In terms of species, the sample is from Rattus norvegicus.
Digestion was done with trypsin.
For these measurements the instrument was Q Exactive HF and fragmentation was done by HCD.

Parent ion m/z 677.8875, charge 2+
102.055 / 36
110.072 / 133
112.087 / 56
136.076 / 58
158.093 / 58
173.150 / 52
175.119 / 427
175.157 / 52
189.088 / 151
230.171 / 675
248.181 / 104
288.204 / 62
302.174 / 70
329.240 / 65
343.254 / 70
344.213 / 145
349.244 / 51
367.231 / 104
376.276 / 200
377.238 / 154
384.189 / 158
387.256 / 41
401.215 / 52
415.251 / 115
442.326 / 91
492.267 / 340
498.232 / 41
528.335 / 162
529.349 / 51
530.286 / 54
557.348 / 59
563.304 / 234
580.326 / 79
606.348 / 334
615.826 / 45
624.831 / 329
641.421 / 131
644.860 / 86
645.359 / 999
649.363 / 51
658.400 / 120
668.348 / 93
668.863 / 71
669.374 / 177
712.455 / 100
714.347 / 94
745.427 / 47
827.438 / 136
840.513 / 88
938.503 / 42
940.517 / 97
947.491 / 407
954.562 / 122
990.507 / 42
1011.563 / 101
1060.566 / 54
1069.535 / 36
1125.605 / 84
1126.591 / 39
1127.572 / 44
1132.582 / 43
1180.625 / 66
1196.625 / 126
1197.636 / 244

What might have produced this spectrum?
(+229.16)-NALLAQNPER
Probability correct: 0.99
Next best: n/a

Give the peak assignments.
102.06 = immonium E, 112.09 = immonium R-NH3, 158.09 = y1-NH3+, 175.12 = y1+, 230.17 = intact tag, 344.21 = b1+, 384.19 = y3-NH3+, 387.26 = a2+, 401.22 = y3+, 415.25 = b2+, 498.23 = y4-NH3+, 528.34 = b3+, 641.42 = b4+, 669.37 = precursor-NH3++, 712.46 = b5+, 714.35 = y6+, 827.44 = y7+, 840.51 = b6+, 940.52 = y8+, 954.56 = b7+, 1011.56 = y9+